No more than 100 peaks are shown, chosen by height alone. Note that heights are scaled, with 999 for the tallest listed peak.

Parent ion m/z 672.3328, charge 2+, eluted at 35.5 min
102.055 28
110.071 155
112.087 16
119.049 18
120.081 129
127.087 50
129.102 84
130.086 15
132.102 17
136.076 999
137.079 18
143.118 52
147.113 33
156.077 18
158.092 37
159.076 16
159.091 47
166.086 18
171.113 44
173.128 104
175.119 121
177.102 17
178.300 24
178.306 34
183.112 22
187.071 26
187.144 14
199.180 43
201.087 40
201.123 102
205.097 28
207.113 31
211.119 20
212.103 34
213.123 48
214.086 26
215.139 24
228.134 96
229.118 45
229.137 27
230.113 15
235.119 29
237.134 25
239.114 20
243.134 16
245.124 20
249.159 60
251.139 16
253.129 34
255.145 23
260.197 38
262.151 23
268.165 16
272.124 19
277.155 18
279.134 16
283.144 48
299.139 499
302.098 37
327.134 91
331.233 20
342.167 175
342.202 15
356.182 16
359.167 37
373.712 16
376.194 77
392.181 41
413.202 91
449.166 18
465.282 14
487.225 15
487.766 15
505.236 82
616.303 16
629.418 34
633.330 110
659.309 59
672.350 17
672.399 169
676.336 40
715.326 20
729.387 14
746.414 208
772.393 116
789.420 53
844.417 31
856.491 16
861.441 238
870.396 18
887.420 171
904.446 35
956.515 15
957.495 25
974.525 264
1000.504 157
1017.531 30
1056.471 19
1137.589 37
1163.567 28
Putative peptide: no confident match
Measured neutral mass: 1342.651 Da

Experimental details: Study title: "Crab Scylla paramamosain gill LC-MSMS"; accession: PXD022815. Species sampled: Scylla paramamosain. Digestion of the proteins employed trypsin. The measurements used Orbitrap Fusion Lumos as the mass spectrometer and HCD for fragmentation.